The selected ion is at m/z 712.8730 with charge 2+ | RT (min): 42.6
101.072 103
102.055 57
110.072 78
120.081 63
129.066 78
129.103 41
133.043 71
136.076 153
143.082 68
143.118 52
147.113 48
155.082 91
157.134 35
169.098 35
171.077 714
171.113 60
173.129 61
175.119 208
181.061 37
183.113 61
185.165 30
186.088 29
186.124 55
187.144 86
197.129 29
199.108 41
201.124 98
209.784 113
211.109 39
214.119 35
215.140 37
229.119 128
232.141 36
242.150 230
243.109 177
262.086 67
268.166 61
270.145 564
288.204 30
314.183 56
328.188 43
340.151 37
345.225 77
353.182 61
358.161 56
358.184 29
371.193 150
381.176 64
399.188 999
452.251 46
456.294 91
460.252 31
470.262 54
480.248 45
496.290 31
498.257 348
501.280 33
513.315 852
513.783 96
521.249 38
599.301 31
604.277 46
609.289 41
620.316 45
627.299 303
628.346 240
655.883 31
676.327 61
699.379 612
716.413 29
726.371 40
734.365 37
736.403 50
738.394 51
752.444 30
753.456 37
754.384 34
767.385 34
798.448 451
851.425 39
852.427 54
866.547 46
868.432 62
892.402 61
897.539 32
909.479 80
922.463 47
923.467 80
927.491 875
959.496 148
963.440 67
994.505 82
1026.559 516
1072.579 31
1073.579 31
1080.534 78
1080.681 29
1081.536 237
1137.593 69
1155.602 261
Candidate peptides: {"(+26)-SGVEVEVADGPALR": "moderate, 80%"}
Precursor neutral mass: 1423.731 Da
Marked peaks: immonium E at 102.055; a2 at 143.082; int VA-28 at 143.118; int GP at 155.082; int PA at 169.098; b2 at 171.077; int VA at 171.113; y1 at 175.119; int VE-28 at 201.124; int VE-18 at 211.109; int VE at 229.119; a3 at 242.150; b3 at 270.145; y2 at 288.204; int VEV at 328.188; int EVE-18 at 340.151; int EVE at 358.161; a4 at 371.193; b4-18 at 381.176; b4 at 399.188; y4 at 456.294; a5 at 470.262; b5-18 at 480.248; y5-17 at 496.290; b5 at 498.257; y5 at 513.315; y10^2+ at 513.783; a6 at 599.301; b6-18 at 609.289; b6 at 627.299; y6 at 628.346; y7 at 699.379; b7 at 726.371; y8 at 798.448; y9-18 at 909.479; y9 at 927.491; y10 at 1026.559; y11-18 at 1137.593; y11 at 1155.602

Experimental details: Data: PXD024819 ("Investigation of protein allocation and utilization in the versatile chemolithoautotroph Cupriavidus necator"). The analysed material came from Cupriavidus necator H16. The sample: strain: H16 (DSM 428); genome: GCA_000009285.2; material: whole cells; setting: chemostat steady state; medium: minimal medium, ammonium limitation (fructose carbon source); dilution rate: 0.25 per hour. The enzyme used for digestion was trypsin. Measured on Q Exactive HF (HCD).